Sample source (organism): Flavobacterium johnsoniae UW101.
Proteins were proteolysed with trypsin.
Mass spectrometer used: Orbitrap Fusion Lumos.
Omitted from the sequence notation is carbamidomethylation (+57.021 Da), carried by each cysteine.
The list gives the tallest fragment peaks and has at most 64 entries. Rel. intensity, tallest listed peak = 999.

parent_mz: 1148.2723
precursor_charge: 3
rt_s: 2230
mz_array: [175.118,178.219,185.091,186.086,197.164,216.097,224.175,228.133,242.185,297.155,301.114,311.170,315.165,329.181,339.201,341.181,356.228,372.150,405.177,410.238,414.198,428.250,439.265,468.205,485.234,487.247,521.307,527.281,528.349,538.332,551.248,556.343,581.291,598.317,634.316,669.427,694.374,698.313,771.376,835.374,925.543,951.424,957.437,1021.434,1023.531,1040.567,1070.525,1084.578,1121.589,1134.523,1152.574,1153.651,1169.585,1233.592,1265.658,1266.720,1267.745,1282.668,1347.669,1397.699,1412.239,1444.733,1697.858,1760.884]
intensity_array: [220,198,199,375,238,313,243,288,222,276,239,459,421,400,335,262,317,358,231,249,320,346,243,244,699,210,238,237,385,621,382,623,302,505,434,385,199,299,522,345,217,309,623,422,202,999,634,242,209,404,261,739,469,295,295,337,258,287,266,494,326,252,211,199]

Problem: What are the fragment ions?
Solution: 551.25 -> y4, 698.31 -> y5 +F, 835.37 -> y6 +H, 1021.43 -> y8 +GE, 1134.52 -> y9 +L, 1233.59 -> y10 +V, 242.19 -> b2 +KL, 356.23 -> b3 +N, 556.34 -> b5 +TV, 669.43 -> b6 +I, 925.54 -> b9 +ANA, 1040.57 -> b10 +D, 1153.65 -> b11 +I, 405.18 -> y3-NH3, 487.25 -> y4-CH4SO, 634.32 -> y5-CH4SO, 771.38 -> y6-CH4SO, 957.44 -> y8-CH4SO, 1070.53 -> y9-CH4SO, 1169.59 -> y10-CH4SO, 1282.67 -> y11-CH4SO, 1397.70 -> y12-CH4SO, 224.18 -> b2-H2O, 339.20 -> b3-NH3, 439.27 -> b4-H2O, 538.33 -> b5-H2O, 1023.53 -> b10-NH3, 528.35 -> a5, 297.16 -> internal-NTV-H2O, 301.11 -> internal-NAD, 311.17 -> internal-LNT-H2O, 315.17 -> internal-NTV, 329.18 -> internal-LNT, 372.15 -> internal-ANAD, 414.20 -> internal-NADI, 428.25 -> internal-LNTV

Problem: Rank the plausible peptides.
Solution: KLNTVIANADIIITTTGNKDIVLGEHFEQM[+15.9949]K
Confidence: 99%

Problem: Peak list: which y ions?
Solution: y4, y5, y6, y8, y9 and y10.

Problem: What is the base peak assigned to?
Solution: The peak at m/z 1040.567 comes from b10, that is, the first 10 residues (KLNTVIANAD), charge 1+.

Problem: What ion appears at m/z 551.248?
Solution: m/z 551.248, ion y4, the last 4 residues (EQMK), charge 1+.

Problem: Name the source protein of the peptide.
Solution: Adenosylhomocysteinase (ahcY, A5FJK3), residues 267 to 297.